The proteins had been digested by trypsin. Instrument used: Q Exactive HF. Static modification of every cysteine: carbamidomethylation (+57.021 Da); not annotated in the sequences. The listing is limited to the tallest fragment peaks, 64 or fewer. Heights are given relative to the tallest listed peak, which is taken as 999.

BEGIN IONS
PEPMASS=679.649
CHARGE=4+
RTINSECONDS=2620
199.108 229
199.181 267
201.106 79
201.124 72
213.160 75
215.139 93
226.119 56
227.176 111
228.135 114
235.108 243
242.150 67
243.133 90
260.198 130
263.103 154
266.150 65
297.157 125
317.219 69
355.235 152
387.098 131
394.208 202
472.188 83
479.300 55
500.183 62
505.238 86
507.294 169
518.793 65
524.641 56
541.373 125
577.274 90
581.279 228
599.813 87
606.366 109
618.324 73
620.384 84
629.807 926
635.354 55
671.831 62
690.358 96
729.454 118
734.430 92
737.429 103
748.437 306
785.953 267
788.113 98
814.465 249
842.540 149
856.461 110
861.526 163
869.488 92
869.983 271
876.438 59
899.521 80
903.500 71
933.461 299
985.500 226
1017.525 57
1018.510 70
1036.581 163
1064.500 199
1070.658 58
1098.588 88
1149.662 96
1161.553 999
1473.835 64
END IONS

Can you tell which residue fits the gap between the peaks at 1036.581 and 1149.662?
The separation is 113.081, consistent with leucine or isoleucine (L/I) at residue mass 113.084.

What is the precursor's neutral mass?
2714.567 Da [(m/z − 1.00728) × 4].

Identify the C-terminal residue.
The residue is lysine (K).

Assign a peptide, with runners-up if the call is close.
LIQPPAQLVQGPPQVIHEQTPALIK
Certainty: 0.99

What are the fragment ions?
199.181 [a2]; 227.176 [b2]; 260.198 [y2]; 266.150 [PPA internal]; 297.157 [PAQ internal]; 355.235 [b3]; 394.208 [QPPA internal]; 507.294 [PPAQL internal]; 518.793 [y9(2+)]; 541.373 [y5]; 606.366 [PPAQLV internal]; 620.384 [b6]; 737.429 [y13(2+)]; 748.437 [b7]; 785.953 [y14(2+)]; 814.465 [y15(2+)]; 861.526 [b8]; 869.488 [y16-18(2+)]; 869.983 [y16-17(2+)]; 899.521 [y8]; 1036.581 [y9]; 1149.662 [y10]; 1473.835 [y13]

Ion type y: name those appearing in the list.
y2, y5, y8, y9, y10, y13, y14 and y15.